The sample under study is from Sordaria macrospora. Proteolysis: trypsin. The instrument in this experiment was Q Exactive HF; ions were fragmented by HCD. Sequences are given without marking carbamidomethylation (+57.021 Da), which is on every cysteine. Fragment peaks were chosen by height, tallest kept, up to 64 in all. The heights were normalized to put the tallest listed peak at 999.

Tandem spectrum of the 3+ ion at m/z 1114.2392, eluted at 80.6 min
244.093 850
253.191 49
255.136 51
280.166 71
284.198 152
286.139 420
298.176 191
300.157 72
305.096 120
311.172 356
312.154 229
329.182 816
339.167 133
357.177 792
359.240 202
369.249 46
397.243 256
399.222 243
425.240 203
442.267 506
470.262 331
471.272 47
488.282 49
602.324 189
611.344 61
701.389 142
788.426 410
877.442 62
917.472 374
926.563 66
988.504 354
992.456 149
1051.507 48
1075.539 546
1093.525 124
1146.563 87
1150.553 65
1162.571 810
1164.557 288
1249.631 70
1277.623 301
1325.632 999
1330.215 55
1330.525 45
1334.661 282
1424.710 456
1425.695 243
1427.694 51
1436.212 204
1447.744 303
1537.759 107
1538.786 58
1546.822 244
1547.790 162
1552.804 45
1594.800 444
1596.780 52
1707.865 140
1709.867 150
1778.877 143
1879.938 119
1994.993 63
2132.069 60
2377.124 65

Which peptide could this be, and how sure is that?
ADGLLPTVVVDEHDTALGLVYSSAESVNEALR
Conf.: 99%

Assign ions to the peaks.
244.093	b_3
280.166	int(PTV-H2O)
284.198	int(GLL)
286.139	int(DGL)
298.176	int(PTV)
329.182	a_4
339.167	b_4-H2O
357.177	b_4
359.240	y_3
397.243	int(PTVV)
399.222	int(DGLL)
442.267	a_5
470.262	b_5
488.282	y_4
602.324	y_5
701.389	y_6
788.426	y_7
917.472	y_8
988.504	y_9
1075.539	y_10
1162.571	y_11
1325.632	y_12
1424.710	y_13
1427.694	y_27-NH3(2+)
1436.212	y_27(2+)
1537.759	y_14
1594.800	y_15
1707.865	y_16
1879.938	y_18
1994.993	y_19
2132.069	y_20

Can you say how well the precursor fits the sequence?
The theoretical m/z is 1114.2351, which gives an error of +3.7 ppm.

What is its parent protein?
Histidine biosynthesis trifunctional protein (SMACR_02870, A0A8S8ZWA6), residues 206 to 237.